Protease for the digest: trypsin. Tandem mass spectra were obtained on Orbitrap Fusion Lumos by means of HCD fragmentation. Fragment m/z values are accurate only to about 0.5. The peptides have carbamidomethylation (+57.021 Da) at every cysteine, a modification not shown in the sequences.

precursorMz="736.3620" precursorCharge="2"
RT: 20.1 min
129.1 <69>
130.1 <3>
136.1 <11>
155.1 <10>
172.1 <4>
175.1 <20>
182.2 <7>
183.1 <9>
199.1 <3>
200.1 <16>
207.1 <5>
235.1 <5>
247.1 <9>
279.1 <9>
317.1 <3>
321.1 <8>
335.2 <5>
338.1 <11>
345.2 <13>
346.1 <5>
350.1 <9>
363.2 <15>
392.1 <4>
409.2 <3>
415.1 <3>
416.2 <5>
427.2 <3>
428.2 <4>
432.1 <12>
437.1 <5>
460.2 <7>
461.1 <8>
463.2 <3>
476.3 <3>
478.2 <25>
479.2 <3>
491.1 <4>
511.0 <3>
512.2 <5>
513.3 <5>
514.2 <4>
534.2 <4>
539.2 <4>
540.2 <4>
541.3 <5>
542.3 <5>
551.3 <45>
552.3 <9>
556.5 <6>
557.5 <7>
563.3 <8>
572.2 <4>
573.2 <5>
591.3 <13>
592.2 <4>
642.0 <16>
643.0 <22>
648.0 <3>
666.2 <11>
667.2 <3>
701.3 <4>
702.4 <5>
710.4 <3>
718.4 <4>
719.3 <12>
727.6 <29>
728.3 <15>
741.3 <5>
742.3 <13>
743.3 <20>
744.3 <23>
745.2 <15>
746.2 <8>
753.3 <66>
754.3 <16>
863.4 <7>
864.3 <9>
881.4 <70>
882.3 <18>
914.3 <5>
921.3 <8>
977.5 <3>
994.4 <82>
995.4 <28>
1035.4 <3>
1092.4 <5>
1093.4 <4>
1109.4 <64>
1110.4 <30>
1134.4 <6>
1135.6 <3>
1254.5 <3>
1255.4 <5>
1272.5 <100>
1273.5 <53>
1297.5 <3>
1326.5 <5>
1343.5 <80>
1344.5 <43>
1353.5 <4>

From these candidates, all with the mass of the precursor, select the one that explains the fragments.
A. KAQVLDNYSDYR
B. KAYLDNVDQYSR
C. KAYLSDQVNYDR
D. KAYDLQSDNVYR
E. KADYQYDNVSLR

(D)

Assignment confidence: 99%
Assigned peaks: immonium Y = 136.1, a2 = 172.1, y1 = 175.1, b2-H2O = 182.2, b2-NH3 = 183.1, b2 = 200.1, y2-NH3 = 321.1, a3 = 335.2, y2 = 338.1, b3-H2O = 345.2, b3 = 363.2, y7-H2O++ = 432.1, y3 = 437.1, b4-H2O = 460.2, b4-NH3 = 461.1, b4 = 478.2, b4 isotope = 479.2, y4-NH3 = 534.2, y4 = 551.3, y4 isotope = 552.3, a5 = 563.3, b5-H2O = 573.2, b5 = 591.3, b5 isotope = 592.2, y5 = 666.2, y5 isotope = 667.2, b6-H2O = 701.3, b6 = 719.3, precursor-H2O++ = 727.6, precursor-NH3++ = 728.3, y6 = 753.3, y6 isotope = 754.3, y7-H2O = 863.4, y7-NH3 = 864.3, y7 = 881.4, y7 isotope = 882.3, b8 = 921.3, y8-NH3 = 977.5, y8 = 994.4, y8 isotope = 995.4, b9 = 1035.4, y9-NH3 = 1092.4, y9-NH3 isotope = 1093.4, y9 = 1109.4, y9 isotope = 1110.4, b10 = 1134.4, b10 isotope = 1135.6, y10-H2O = 1254.5, y10-NH3 = 1255.4, y10 = 1272.5, y10 isotope = 1273.5, b11 = 1297.5, y11-NH3 = 1326.5, y11 = 1343.5, y11 isotope = 1344.5